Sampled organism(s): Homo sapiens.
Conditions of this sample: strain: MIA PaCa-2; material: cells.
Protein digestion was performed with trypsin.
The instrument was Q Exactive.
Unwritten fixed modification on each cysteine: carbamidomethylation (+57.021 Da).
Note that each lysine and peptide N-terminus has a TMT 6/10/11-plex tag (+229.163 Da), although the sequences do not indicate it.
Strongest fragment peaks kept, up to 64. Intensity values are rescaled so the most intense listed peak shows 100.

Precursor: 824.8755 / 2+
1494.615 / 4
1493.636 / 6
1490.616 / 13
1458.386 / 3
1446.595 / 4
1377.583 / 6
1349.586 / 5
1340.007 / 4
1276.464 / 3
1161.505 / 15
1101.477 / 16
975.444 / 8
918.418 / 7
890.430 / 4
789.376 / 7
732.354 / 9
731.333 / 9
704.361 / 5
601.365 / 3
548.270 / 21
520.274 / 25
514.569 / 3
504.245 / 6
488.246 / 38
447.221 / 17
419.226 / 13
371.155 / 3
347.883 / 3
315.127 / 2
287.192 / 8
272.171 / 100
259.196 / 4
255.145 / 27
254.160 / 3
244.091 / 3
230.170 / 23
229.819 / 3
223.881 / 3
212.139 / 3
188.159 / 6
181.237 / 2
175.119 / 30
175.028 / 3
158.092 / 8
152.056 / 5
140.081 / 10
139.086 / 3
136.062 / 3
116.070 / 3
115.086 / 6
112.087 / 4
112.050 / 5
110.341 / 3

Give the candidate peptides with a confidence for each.
GCTPSGEGADSEPR (0.99)

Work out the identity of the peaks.
112.087 (immonium R-17), 158.092 (y1-17), 175.119 (y1), 230.170 (tag ion), 244.091 (int(GEG)), 254.160 (y2-18), 255.145 (y2-17), 259.196 (a1), 272.171 (y2), 287.192 (b1), 315.127 (int(GEGA)), 371.155 (int(PSGE)), 419.226 (a2), 447.221 (b2), 488.246 (y4), 520.274 (a3), 548.270 (b3), 704.361 (a5), 731.333 (y7), 732.354 (b5), 789.376 (b6), 890.430 (a7), 918.418 (b7), 975.444 (b8), 1101.477 (y11), 1161.505 (b10), 1349.586 (a12), 1377.583 (b12)

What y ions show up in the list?
y1, y2, y4, y7 and y11.

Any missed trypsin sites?
None present.

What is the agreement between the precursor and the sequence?
Theoretical m/z = 824.8754, thus error = +0.2 ppm.